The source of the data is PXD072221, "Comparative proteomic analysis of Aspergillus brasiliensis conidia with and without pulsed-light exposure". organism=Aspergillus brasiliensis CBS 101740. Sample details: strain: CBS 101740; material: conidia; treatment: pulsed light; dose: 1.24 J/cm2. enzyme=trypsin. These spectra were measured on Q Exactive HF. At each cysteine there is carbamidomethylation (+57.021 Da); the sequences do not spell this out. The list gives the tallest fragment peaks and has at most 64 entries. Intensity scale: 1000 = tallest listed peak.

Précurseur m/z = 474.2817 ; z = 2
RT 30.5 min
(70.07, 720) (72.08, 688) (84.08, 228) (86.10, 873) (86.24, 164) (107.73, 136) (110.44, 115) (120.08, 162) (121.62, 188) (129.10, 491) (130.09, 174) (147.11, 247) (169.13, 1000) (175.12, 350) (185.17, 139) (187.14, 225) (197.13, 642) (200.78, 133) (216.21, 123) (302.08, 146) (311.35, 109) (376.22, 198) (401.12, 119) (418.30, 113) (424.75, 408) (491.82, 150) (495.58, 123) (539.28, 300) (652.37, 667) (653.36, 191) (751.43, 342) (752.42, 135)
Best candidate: VPVLYGTAK
Confidence in the match: 99%
Modified residues: none; Monoisotopic mass: 946.5488 Da; Intensity explained: 71%; Backbone bonds with an ion: 6 of 8; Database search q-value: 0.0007; Residues whose order the peaks leave open: G6-A8
Matched peaks:
ion	m/z
imm. P	70.07
imm. V	72.08
imm. K-NH3	84.08
imm. L/I	86.10
y(1)-H2O	129.10
y(1)-NH3	130.09
y(1)	147.11
a(2)	169.13
b(2)	197.13
y(4)	376.22
y(8)++	424.75
y(5)	539.28
y(6)	652.37
y(7)	751.43